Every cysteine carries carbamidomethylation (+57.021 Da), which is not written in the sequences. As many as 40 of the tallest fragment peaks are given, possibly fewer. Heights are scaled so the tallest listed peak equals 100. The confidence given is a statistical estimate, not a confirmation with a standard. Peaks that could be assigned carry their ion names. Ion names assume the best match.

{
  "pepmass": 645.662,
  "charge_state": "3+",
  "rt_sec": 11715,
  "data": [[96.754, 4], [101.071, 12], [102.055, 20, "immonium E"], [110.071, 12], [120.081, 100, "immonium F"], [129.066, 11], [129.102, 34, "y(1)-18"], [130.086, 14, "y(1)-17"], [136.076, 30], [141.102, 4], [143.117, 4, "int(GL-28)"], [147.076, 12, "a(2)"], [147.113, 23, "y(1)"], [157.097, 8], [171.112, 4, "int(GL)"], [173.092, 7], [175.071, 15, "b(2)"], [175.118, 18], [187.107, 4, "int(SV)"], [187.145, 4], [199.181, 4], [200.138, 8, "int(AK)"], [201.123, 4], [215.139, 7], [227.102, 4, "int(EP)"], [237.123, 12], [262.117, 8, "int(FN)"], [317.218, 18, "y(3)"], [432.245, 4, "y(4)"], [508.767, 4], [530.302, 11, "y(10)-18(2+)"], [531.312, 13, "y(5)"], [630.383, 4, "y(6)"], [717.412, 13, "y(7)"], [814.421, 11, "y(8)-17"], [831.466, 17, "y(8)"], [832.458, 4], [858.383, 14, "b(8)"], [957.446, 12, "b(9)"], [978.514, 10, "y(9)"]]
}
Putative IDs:
1. SSEAKEPEVFNSVVDGLK	0.99
Formula: C84H135N21O31; Monoisotopic mass: 1933.9633 Da; Share of listed intensity explained: 72%; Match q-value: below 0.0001; Source protein: Uncharacterized protein (TRIADDRAFT_18691, B3RLI5); Location: 7-24; Observed mass: 1933.964 Da

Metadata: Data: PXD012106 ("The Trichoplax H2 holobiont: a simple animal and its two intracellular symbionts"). Organism: Trichoplax sp. H2. Experimental condition: material: whole animals. Digestion protease: trypsin. These are HCD spectra acquired on Q Exactive.